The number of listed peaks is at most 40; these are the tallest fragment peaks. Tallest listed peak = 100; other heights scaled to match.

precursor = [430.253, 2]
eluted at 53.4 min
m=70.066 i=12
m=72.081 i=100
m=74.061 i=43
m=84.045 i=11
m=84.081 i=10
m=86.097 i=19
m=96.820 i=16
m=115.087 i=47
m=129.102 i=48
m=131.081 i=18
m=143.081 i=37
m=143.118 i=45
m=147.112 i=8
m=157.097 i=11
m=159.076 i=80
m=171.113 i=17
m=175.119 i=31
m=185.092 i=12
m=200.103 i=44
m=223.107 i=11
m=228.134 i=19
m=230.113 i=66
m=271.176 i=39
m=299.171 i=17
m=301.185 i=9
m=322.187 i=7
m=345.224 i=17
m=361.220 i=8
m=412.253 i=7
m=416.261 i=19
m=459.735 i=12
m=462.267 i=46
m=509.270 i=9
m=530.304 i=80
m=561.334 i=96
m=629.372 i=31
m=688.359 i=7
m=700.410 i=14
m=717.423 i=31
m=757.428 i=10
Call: AAGVVTVSR [confident]
Modifications: none | Molecular formula: C36H66N12O12 | Explained intensity: 53%
Identified fragments: 175.119 y1 | 361.220 y3 | 462.267 y4 | 561.334 y5 | 717.423 y7 | 143.081 b2 | 200.103 b3 | 299.171 b4 | 115.087 a2 | 271.176 a4 | 129.102 internal GV-28 | 157.097 internal GV | 228.134 internal AGV | 72.081 imm V | 74.061 imm T

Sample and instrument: Sample conditions: organism: Synechococcus; treatment: cyanophage infection. The sample was digested using trypsin. These are HCD spectra acquired on Q Exactive.